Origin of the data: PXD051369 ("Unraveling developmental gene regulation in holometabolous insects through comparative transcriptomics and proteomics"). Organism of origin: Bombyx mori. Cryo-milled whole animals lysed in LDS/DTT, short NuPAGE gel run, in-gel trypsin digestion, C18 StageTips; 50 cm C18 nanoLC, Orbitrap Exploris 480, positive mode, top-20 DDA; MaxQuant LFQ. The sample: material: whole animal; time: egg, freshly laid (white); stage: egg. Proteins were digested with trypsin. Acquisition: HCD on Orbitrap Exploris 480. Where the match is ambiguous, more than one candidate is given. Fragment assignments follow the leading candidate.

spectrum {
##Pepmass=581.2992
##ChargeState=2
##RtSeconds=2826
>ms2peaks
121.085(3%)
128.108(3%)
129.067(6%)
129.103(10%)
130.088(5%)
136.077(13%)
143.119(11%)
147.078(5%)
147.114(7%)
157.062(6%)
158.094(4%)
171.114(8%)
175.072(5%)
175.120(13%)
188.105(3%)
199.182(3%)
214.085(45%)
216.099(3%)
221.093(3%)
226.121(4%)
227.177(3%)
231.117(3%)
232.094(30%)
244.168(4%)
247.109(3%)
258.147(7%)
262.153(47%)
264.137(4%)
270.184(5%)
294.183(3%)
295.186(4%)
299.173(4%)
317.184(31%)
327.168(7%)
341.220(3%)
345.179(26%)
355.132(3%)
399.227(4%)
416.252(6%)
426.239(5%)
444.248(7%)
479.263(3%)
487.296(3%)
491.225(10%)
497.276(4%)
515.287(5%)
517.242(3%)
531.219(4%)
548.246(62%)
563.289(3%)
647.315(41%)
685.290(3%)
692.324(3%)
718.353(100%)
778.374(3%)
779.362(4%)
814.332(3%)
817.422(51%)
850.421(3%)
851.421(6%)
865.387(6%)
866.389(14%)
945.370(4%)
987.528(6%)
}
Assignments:
143.12  int GL-CO
147.08  a2
157.06  b2-H2O
158.09  y1-NH3
171.11  int GL
175.07  b2
175.12  y1
214.09  b3-H2O
232.09  b3
258.15  int SGL
262.15  y2
270.18  int GLV
317.18  a4
327.17  b4-H2O
341.22  int GLVA
345.18  b4
416.25  a5
426.24  b5-H2O
444.25  b5
491.23  y5
497.28  b6-H2O
515.29  b6
531.22  y6-NH3
548.25  y6
647.32  y7
718.35  y8
817.42  y9
987.53  y11
What it could be:
1. SSGLVAVGGGDSR (firm, 99%)
Mods: none; Formula: C46H80N16O19; Precursor mass error: +4.5 ppm; Intensity explained: 78%; Cleavages seen: 9 of 12; Protein: Actin-interacting protein 1 (A0A8R2AI39); Protein's organism: Bombyx mori; Measured neutral mass: 1160.584 Da; Order not fixed by the main ion series: G9-D11